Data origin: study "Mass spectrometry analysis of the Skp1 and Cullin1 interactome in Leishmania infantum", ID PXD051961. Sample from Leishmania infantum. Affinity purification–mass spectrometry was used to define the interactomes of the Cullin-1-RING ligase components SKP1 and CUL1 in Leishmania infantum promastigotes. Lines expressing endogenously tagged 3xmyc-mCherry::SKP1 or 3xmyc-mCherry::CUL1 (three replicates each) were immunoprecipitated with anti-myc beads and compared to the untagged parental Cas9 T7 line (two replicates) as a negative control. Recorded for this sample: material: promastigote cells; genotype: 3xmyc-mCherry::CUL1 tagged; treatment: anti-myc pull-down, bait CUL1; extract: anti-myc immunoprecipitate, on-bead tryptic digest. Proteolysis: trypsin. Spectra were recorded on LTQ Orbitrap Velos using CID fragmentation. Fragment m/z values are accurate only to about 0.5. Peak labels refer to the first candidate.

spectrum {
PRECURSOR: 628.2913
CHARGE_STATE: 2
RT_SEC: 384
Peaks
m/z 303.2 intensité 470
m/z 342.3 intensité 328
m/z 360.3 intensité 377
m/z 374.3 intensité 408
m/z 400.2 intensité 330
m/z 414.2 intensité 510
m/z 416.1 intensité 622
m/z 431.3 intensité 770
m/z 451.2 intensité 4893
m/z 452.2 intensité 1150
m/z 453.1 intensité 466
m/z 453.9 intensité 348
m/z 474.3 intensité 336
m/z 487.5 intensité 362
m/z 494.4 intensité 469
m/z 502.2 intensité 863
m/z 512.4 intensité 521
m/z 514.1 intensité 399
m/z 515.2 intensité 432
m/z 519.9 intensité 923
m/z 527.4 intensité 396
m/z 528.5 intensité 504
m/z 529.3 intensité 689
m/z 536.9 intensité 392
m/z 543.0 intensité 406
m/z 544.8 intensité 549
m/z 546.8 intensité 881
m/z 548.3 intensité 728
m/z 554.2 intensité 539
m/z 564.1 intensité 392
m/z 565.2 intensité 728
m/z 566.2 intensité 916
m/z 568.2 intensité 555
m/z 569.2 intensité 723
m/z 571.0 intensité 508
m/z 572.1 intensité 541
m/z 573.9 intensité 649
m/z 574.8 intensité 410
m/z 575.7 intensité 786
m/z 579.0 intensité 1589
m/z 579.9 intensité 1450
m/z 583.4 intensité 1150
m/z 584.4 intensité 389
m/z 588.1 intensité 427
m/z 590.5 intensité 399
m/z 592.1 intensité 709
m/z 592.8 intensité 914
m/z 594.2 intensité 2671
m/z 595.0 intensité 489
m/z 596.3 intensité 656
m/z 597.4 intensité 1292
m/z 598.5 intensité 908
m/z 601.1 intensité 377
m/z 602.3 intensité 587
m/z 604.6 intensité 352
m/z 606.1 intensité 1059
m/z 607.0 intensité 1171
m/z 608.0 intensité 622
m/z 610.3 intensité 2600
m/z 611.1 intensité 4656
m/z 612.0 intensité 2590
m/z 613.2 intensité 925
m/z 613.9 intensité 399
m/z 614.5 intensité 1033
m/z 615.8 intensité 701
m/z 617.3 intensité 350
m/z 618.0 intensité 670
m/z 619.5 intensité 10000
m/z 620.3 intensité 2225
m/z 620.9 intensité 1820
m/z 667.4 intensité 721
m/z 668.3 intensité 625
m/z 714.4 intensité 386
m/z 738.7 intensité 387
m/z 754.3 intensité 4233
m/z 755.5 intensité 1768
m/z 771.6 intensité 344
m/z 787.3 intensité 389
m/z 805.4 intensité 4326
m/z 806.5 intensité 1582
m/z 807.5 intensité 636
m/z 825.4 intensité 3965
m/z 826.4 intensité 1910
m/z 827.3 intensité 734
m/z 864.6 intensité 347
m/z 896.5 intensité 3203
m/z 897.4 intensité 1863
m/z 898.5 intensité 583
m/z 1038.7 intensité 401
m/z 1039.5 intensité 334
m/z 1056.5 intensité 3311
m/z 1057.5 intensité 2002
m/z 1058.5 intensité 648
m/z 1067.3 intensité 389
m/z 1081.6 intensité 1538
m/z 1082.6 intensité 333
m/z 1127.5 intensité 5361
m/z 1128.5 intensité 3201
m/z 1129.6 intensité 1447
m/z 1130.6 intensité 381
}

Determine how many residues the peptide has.
11 residues long.

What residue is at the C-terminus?
Arginine, R.

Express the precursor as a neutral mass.
1254.568 Da, the result of (m/z minus 1.00728) times 2.

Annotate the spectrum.
451.2 y(3) +FER | 566.2 y(4) +D | 667.4 y(5) +T | 754.3 y(6) +S | 825.4 y(7) +A | 896.5 y(8) +A | 1056.5 y(9) +C(cam) | 1127.5 y(10) +A | 360.3 b(3) +KAC(cam) | 431.3 b(4) +A | 502.2 b(5) +A | 805.4 b(8) +STD | 1081.6 b(10) +FE | 548.3 y(4)-H2O | 519.9 y(9)-H2O²⁺ | 342.3 b(3)-H2O | 414.2 b(4)-NH3 | 787.3 b(8)-H2O | 474.3 a(5) | 619.5 parent-H2O²⁺ | 452.2 y(3) 13C | 755.5 y(6) 13C | 806.5 b(8) 13C | 826.4 y(7) 13C | 897.4 y(8) 13C | 1057.5 y(9) 13C | 1082.6 b(10) 13C | 1128.5 y(10) 13C

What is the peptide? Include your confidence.
KAC(cam)AASTDFER
Conf.: 99%
Competing matches: none found

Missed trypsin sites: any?
Cleavage was missed after K1, for a total of 1.

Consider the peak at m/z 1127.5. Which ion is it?
The peak at m/z 1127.5 is assigned to y(10), which represents the last 10 residues (ACAASTDFER), charge 1+.

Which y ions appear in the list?
y3, y4, y5, y6, y7, y8, y9 and y10.

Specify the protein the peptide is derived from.
Putative 40S ribosomal protein L14 (LINJ_22_1370, A4I011), residues 158 to 168; the same sequence is also encoded elsewhere (other genes: 1).